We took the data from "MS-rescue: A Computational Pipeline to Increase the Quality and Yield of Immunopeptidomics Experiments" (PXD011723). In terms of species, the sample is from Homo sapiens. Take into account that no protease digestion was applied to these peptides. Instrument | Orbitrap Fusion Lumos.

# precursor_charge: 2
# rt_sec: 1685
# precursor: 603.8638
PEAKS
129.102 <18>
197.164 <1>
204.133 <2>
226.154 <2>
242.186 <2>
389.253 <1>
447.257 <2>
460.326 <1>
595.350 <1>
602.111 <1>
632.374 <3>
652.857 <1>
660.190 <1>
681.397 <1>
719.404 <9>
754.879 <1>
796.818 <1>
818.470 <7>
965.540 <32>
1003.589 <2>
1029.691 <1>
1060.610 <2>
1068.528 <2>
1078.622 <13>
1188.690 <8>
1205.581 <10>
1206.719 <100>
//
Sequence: KIFVSGKSGVGK
Confidence: 99%
Next best: none
PTMs: none | Monoisotopic mass: 1205.7132 Da | Error: -0.1 ppm | Matched intensity: 86% | Bonds covered: 8 of 11 | Organism: Homo sapiens | Order not shown by the fragments: S5-G6, S8-V10
Fragment annotation:
129.102 → y1-18
204.133 → y2
242.186 → b2
389.253 → b3
447.257 → y5
595.350 → precursor-17^2
632.374 → b6
719.404 → y8
818.470 → y9
965.540 → y10
1003.589 → b10
1060.610 → b11
1078.622 → y11
1206.719 → precursor